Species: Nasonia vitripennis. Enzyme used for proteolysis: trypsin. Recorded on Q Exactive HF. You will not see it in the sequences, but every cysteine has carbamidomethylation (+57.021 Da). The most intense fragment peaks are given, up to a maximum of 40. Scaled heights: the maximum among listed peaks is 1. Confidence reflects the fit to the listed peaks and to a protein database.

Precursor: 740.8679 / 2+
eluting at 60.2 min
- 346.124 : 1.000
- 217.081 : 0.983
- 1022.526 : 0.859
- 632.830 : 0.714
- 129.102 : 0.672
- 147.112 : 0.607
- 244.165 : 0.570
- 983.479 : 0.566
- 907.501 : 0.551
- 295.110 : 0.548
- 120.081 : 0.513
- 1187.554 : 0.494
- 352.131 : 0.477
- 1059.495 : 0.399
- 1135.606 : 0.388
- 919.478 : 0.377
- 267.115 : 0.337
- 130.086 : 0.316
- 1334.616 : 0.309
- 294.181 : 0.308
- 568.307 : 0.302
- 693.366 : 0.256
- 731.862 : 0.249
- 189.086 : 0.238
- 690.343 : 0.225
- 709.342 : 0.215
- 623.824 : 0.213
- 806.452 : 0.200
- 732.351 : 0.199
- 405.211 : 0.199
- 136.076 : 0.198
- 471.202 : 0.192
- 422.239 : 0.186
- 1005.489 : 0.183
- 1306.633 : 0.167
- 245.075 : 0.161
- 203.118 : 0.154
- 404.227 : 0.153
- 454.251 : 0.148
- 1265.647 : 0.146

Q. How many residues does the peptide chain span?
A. 12 residues long.

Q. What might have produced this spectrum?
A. TDELDTLRDQFK (99%)

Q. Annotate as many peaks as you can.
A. 120.081 (imm F), 129.102 (y1-H2O), 130.086 (y1-NH3), 147.112 (y1), 189.086 (a2), 217.081 (b2), 245.075 (internal DE), 294.181 (y2), 346.124 (b3), 404.227 (y3-H2O), 405.211 (y3-NH3), 422.239 (y3), 454.251 (y7^2+), 568.307 (y9^2+), 623.824 (y10-H2O^2+), 632.830 (y10^2+), 690.343 (y11^2+), 693.366 (y5), 731.862 (p-H2O^2+), 732.351 (p-NH3^2+), 806.452 (y6), 907.501 (y7), 1005.489 (y8-NH3), 1022.526 (y8), 1059.495 (b9), 1135.606 (y9), 1187.554 (b10), 1306.633 (a11), 1334.616 (b11)

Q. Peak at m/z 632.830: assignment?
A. The peak at m/z 632.830 is the ion y10^2+, which here means the last 10 residues (ELDTLRDQFK), charge 2+.

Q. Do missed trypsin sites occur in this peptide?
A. 1, on the C-terminal side of R8.

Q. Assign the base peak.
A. m/z 346.124 = b3; the first 3 residues (TDE), charge 1+.